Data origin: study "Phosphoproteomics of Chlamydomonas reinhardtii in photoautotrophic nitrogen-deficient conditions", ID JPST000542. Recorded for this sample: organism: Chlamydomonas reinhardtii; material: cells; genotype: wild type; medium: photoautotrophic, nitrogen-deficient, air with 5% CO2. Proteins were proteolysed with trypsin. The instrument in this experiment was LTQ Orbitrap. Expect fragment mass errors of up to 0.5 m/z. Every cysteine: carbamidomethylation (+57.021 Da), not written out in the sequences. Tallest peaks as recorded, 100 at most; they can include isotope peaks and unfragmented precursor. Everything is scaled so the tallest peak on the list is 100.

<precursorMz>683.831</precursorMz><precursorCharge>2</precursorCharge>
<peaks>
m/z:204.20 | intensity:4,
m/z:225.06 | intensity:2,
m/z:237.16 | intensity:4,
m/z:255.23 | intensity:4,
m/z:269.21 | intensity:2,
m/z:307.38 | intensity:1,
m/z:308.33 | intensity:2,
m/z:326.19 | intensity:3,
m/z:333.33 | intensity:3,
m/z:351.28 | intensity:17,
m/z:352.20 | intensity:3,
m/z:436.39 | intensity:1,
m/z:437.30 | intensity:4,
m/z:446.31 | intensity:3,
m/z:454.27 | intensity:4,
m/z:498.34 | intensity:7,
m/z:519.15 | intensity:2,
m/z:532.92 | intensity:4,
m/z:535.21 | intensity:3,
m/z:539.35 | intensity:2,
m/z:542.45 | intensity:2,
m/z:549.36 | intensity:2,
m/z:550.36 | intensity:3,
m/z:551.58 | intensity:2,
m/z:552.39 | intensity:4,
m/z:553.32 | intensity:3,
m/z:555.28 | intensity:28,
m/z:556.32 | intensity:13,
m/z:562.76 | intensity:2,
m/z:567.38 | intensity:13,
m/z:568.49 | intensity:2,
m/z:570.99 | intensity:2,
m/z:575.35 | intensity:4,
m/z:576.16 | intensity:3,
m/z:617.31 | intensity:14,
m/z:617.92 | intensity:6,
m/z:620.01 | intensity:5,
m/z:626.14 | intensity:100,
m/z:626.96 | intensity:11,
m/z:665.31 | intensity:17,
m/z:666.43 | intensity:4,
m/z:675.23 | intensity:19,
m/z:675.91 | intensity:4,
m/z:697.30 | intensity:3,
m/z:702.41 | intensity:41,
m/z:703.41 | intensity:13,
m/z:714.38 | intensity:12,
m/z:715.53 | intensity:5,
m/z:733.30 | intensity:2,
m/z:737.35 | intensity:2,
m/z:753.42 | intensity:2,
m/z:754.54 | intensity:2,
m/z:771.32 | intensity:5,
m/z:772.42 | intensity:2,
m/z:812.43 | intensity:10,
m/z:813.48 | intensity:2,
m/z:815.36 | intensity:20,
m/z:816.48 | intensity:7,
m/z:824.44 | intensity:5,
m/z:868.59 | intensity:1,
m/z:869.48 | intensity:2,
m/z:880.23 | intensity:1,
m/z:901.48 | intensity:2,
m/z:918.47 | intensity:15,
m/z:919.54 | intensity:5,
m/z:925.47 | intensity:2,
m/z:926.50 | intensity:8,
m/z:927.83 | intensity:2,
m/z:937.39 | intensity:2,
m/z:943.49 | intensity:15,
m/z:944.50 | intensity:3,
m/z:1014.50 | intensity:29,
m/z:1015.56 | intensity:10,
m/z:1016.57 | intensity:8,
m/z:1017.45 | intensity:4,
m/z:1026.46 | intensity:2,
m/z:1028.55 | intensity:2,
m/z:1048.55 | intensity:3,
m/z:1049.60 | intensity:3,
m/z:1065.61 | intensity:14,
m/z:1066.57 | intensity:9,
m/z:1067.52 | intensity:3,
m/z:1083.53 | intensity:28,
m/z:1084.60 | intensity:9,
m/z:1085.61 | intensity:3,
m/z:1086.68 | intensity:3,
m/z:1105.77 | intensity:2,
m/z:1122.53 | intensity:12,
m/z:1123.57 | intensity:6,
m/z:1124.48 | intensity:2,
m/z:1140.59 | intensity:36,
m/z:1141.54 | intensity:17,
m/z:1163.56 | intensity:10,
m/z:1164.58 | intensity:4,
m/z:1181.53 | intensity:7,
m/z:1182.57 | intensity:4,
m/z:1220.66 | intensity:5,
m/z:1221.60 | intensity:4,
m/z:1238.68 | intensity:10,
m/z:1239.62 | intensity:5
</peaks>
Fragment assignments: 702.41 y6, 1140.59 y11-H3PO4, 1014.50 y9, 1083.53 y10-H3PO4, 555.28 y5, 815.36 y7, 665.31 b6, 351.28 y3, 1141.54 y11-H3PO4 isotope, 918.47 b9-H3PO4, 943.49 y8, 1065.61 b10-H3PO4, 556.32 y5 isotope, 703.41 y6 isotope, 567.38 b6-H3PO4, 1122.53 b11-H3PO4, 714.38 b7-H3PO4, 1015.56 y9 isotope, 1163.56 b10, 1238.68 y11, 812.43 b7, 1066.57 b10-H3PO4 isotope, 1084.60 y10-H3PO4 isotope, 926.50 y8-NH3, 1181.53 y10, 816.48 y7 isotope, 498.34 y4, 1123.57 b11-H3PO4 isotope, 1239.62 y11 isotope, 771.32 b8-H3PO4, 919.54 b9-H3PO4 isotope, 715.53 b7-H3PO4 isotope, 255.23 b3-H3PO4, 204.20 y2, 666.43 b6 isotope, 454.27 b5-H3PO4, 1182.57 y10 isotope, 326.19 b4-H3PO4, 352.20 y3 isotope, 535.21 b5-NH3, 944.50 y8 isotope, 568.49 b6-H3PO4 isotope, 869.48 b8, 772.42 b8-H3PO4 isotope, 813.48 b7 isotope
First choice: KGS(ph)AQIFGFFGK
How sure: confident, 99%
Modified residues: phosphorylation on S3
Chemical formula: C62H92N15O18P
Intensity explained: 63%
Measured neutral mass: 1365.647 Da
Residues the ladder does not order: G11-K12